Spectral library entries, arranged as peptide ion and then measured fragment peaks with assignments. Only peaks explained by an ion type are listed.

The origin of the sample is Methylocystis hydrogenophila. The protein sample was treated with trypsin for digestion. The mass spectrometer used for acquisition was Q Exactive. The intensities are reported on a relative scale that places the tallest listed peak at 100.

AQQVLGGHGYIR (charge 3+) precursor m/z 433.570
101.071 [16%] Q immonium
110.072 [29%] H immonium
136.076 [100%] Y immonium
158.092 [5%] y1-NH3
175.119 [39%] y1
183.076 [36%] b2-NH3
200.103 [37%] b2
200.140 [29%] internal-QV-CO
228.134 [17%] internal-QV
323.177 [26%] y5++
328.162 [5%] b3
351.687 [17%] y6++
380.198 [53%] y7++
436.740 [53%] y8++
486.277 [19%] y9++
508.288 [39%] y4
541.793 [53%] y10-NH3++
605.819 [9%] y11-NH3++
645.345 [8%] y5
702.370 [12%] y6
759.389 [56%] y7
872.474 [51%] y8
Reliability: 0.99

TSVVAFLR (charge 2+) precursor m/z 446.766
72.082 [100%] V immonium
74.061 [25%] a1
86.097 [18%] L/I immonium
120.081 [8%] F immonium
143.118 [2%] internal-VA-CO
158.093 [2%] y1-NH3
159.113 [11%] internal-SV-CO
161.092 [41%] a2
171.076 [15%] b2-H2O
171.112 [2%] internal-VA
171.149 [15%] internal-VV-CO
175.119 [18%] y1
187.108 [6%] internal-SV
189.087 [38%] b2
199.144 [8%] internal-VV
219.113 [2%] internal-AF
270.145 [34%] b3-H2O
271.176 [6%] y2-NH3
288.155 [12%] b3
288.202 [4%] y2
318.181 [2%] internal-VAF
418.244 [3%] y3-NH3
435.272 [16%] y3
489.281 [2%] y4-NH3
506.308 [69%] y4
605.377 [95%] y5
704.445 [43%] y6
791.479 [10%] y7
Reliability: 0.99

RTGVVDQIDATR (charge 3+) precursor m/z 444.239
101.071 [10%] Q immonium
158.093 [5%] b3++
173.092 [4%] internal-AT
175.119 [25%] y1
215.102 [10%] internal-VD
244.093 [10%] internal-DQ
259.140 [5%] y2-NH3
276.167 [9%] y2
315.178 [7%] b3
329.193 [6%] y3-H2O
343.189 [5%] y6-H2O++
343.678 [34%] y6-NH3++
347.204 [39%] y3
386.251 [19%] a4
414.245 [69%] b4
462.231 [100%] y4
485.320 [16%] a5
513.314 [39%] b5
575.315 [36%] y5
628.341 [46%] b6
686.346 [28%] y6-NH3
703.374 [9%] y6
728.404 [4%] a7
738.384 [4%] b7-H2O
756.400 [47%] b7
801.372 [4%] y7-NH3
818.402 [8%] y7
Reliability: 0.99

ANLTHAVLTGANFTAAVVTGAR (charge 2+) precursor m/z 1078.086
175.119 [12%] y1
186.088 [12%] b2
209.104 [10%] internal-HA
239.115 [5%] internal-TH
299.171 [8%] b3
303.178 [4%] y3
308.172 [9%] internal-HAV
310.151 [7%] internal-THA
382.209 [5%] b4-H2O
400.221 [7%] b4
409.221 [5%] internal-THAV
421.257 [6%] internal-HAVL
509.284 [18%] a5
519.270 [20%] b5-H2O
537.278 [33%] b5
580.320 [21%] y12-H2O++
590.303 [6%] b6-H2O
591.293 [5%] b6-NH3
602.366 [8%] y6
608.315 [85%] b6
673.396 [7%] y7
679.390 [10%] a7
689.373 [7%] b7-H2O
690.353 [7%] b7-NH3
707.383 [79%] b7
744.437 [7%] y8
820.468 [43%] b8
845.492 [11%] y9
869.473 [4%] y18-H2O++
878.480 [27%] y18++
903.506 [13%] b9-H2O
921.512 [14%] b9
928.997 [8%] y19++
978.531 [6%] b10
992.557 [11%] y10
1069.088 [13%] precursor-H2O++
1069.578 [26%] precursor-NH3++
1106.603 [22%] y11
1163.616 [6%] b12
1177.636 [14%] y12
1234.654 [67%] y13
1335.704 [88%] y14
1431.770 [4%] y15-NH3
1448.786 [100%] y15
1547.856 [68%] y16
1618.895 [57%] y17
1755.946 [18%] y18
1856.999 [4%] y19
Reliability: 0.99

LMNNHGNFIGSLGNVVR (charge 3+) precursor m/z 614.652
171.112 [2%] internal-IG
173.129 [4%] internal-SL-CO
175.119 [11%] y1
201.123 [3%] internal-SL
217.137 [10%] a2
245.131 [2%] b2
257.159 [2%] y2-NH3
271.140 [2%] internal-GNV
274.187 [4%] y2
329.206 [2%] y6++
373.255 [3%] y3
391.174 [3%] b7++
456.198 [3%] internal-HGNF
464.708 [5%] b8++
487.299 [7%] y4
544.321 [54%] y5
610.272 [3%] b5
657.403 [13%] y6
744.437 [15%] y7
764.314 [2%] b7-NH3
781.341 [12%] b7
783.451 [7%] y8-H2O
790.903 [2%] y15-NH3++
801.458 [100%] y8
900.415 [7%] a8
911.382 [7%] b8-NH3
914.544 [7%] y9
928.409 [33%] b8
1041.493 [4%] b9
1098.521 [2%] b10
1167.534 [5%] b11-H2O
1185.542 [2%] b11
1232.680 [2%] y12
Reliability: 0.99

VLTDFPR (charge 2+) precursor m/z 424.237
70.066 [17%] P immonium
72.082 [97%] V immonium
74.061 [4%] T immonium
86.097 [100%] L/I immonium
88.040 [2%] D immonium
112.087 [2%] R-NH3 immonium
120.081 [12%] F immonium
158.093 [2%] y1-NH3
175.119 [12%] y1
185.165 [82%] a2
187.144 [3%] internal-LT-CO
197.129 [2%] internal-LT-H2O
213.160 [25%] b2
215.139 [4%] internal-LT
217.082 [3%] internal-TD
255.145 [14%] y2-NH3
272.172 [12%] y2
314.207 [2%] b3
365.698 [9%] y6-H2O++
402.214 [3%] y3-NH3
415.232 [5%] precursor-H2O++
419.240 [45%] y3
534.268 [12%] y4
635.315 [76%] y5
730.387 [5%] y6-H2O
748.399 [11%] y6
Reliability: 0.99